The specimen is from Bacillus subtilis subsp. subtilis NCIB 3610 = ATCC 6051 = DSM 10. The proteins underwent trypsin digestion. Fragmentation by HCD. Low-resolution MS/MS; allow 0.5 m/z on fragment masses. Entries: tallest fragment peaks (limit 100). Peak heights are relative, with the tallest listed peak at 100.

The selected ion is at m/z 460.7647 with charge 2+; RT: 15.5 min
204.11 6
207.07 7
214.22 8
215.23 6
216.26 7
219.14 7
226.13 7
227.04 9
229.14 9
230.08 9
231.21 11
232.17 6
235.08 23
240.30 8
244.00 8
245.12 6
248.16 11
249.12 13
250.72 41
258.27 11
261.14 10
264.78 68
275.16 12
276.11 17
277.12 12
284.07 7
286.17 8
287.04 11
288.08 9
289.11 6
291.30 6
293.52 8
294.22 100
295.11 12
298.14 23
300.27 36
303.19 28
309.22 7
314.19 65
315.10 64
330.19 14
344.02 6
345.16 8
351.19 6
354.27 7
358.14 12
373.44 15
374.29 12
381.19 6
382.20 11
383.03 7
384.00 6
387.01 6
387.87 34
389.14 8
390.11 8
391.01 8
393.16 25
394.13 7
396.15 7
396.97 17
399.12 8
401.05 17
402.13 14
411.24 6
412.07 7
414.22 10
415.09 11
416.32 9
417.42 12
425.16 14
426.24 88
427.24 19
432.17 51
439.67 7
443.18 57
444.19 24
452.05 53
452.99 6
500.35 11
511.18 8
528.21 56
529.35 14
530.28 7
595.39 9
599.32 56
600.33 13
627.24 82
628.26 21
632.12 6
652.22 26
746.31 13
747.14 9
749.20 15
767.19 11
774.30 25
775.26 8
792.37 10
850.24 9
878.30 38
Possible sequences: {"RHPHVFK": "near certain"}
Mass error: +0.9 ppm
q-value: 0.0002
Neutral mass: 919.515 Da
Order taken from the database: R1-H2, V5-F6
Labelled peaks:
264.78  b4++
276.11  b2-H2O+ or y2-H2O+
294.22  y2+ or b2+
314.19  y5++ or b5++
387.87  b6++
391.01  b3+
393.16  y3+
394.13  y3+ M+1
452.05  precursor-H2O++
511.18  b4-NH3+
528.21  b4+
529.35  b4+ M+1
627.24  y5+
628.26  y5+ M+1
774.30  b6+
775.26  b6+ M+1